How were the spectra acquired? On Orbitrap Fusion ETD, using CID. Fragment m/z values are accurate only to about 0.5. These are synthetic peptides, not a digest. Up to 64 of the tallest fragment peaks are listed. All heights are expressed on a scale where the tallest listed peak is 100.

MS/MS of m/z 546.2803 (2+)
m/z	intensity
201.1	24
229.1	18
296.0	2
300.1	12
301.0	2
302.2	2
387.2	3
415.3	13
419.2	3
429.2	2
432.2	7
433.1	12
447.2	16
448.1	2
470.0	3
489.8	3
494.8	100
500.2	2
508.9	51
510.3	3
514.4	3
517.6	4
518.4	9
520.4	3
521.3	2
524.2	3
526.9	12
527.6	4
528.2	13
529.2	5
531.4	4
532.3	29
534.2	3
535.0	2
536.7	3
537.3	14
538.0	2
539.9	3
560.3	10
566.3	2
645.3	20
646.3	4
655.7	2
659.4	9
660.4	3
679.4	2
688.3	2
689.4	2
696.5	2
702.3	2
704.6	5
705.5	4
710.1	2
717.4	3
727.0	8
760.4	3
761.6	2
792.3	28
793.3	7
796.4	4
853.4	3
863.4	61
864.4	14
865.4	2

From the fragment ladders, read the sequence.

Neutral mass 1090.546 Da (precursor m/z 546.2803, 2+).

y fragments, read from the C-terminus, starting with one water and one proton (19.018):
y ion 433.1: +414.1 = a stretch of undetermined residues
y ion 532.3: +99.2 = V
y ion 645.3: +113.0 = L/I
y ion 792.3: +147.0 = F
y ion 863.4: +71.1 = A
From the final y ion to the full peptide (MH+): 228.2 = a gap consistent with D + L/I, or E + V, or M + P, or N + N

The b-ion series, read from the N-terminus, with a start of 1.007 (one proton):
b2 229.1: +228.1 = a gap consistent with D + L/I, or E + V, or M + P, or N + N
b3 300.1: +71.0 = A
b4 447.2: +147.1 = F
b5 560.3: +113.1 = L/I
b6 659.4: +99.1 = V
b7 796.4: +137.0 = H
b8 853.4: +57.0 = G
Difference between MH+ less water and the last b ion: 220.1 = a gap consistent with G + Y

Partial sequence: [gap 228.1]AFLVHG[gap 220.1]. Each L may be isoleucine.

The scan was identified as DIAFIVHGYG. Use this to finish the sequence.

DI weighs 228.111, for the gap of 228.1.
YG weighs 220.085, for the gap of 220.1.
The whole peptide comes to 1090.545 Da, against 1090.546 measured.

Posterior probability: 0.99
Annotated peaks: 433.1 y(4), 532.3 y(5), 645.3 y(6), 792.3 y(7), 863.4 y(8), 432.2 y(8)(2+), 229.1 b(2), 300.1 b(3), 447.2 b(4), 560.3 b(5), 659.4 b(6), 796.4 b(7), 853.4 b(8), 508.9 b(9)(2+), 429.2 b(4)-H2O, 201.1 a(2), 419.2 a(4), 537.3 prec-H2O(2+), 448.1 b(4) M+1, 646.3 y(6) M+1, 660.4 b(6) M+1, 793.3 y(7) M+1, 864.4 y(8) M+1